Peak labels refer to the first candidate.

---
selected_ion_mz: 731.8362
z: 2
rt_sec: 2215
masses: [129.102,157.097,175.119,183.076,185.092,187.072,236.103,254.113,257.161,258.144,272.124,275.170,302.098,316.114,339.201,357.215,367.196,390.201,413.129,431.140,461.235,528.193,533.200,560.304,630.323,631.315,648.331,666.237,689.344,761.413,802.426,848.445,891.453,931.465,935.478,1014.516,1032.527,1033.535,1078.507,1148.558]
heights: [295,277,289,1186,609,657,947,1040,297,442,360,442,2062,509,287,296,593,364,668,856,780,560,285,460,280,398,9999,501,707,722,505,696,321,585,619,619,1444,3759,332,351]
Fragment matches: y1+ +R (175.119) | y6+ (648.331) | y7+ +I (761.413) | y8+ +S (848.445) | y9+ +S (935.478) | y10+ +P (1032.527) | b3+ +(ac)-SAD (316.114) | b4+ +D (431.140) | b5+ +P (528.193) | y6-H2O+ (630.323) | y10-H2O+ (1014.516) | b2-H2O+ (183.076) | b4-H2O+ (413.129) | internal PS-CO (157.097) | internal PS (185.092) | internal AD (187.072) | internal PSS-H2O (254.113) | internal PSS (272.124) | internal ADD (302.098)
Best match: (ac)-SADDPSSIPTSTSR
Est. probability: 0.99
Elemental formula: C58H95N17O27
Monoisotopic mass: 1461.6583 Da
Precursor mass error: -0.3 ppm
Bond coverage: 7 of 13
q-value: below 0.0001
From protein: PRKR-interacting protein 1 (SMACR_02520, A0A8S8ZQ29)
Location: 2-15
Neutral mass: 1461.658 Da

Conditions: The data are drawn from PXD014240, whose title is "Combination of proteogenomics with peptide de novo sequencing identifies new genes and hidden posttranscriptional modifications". Sample species: Sordaria macrospora. Digestion: trypsin.